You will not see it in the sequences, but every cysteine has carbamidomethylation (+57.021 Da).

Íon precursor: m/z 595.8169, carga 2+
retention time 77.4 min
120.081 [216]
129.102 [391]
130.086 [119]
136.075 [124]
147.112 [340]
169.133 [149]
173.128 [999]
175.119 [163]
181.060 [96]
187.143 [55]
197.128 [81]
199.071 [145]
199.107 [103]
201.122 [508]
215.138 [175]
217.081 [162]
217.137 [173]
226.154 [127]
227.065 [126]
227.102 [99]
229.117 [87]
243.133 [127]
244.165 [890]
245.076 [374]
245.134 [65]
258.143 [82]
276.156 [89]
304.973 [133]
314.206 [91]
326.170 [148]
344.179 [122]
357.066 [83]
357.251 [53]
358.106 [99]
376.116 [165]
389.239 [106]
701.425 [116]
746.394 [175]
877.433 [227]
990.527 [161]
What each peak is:
y1 147.112
y2 276.156
y3 389.239
y6 746.394
y7 877.433
y8 990.527
b2 201.122
b3 314.206
y1-H2O 129.102
y1-NH3 130.086
y2-H2O 258.143
a2 173.128
internal-MED-H2O 358.106
internal-MED 376.116
Peptide matches: {"SLLMEDLLEK": "99%"}
Elemental formula: C52H91N11O18S
Error: -6.0 ppm
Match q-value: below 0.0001
Taxon: Mus musculus
Order not fixed by the main ion series: S1-L2, E5-L7

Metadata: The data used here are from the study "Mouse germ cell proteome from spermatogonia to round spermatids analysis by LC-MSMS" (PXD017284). The sample material stems from Mus musculus. Recorded for this sample: material: male germ cells; fraction: fraction 1. Protease for the digest: trypsin. Spectra were recorded on Q Exactive HF using HCD fragmentation.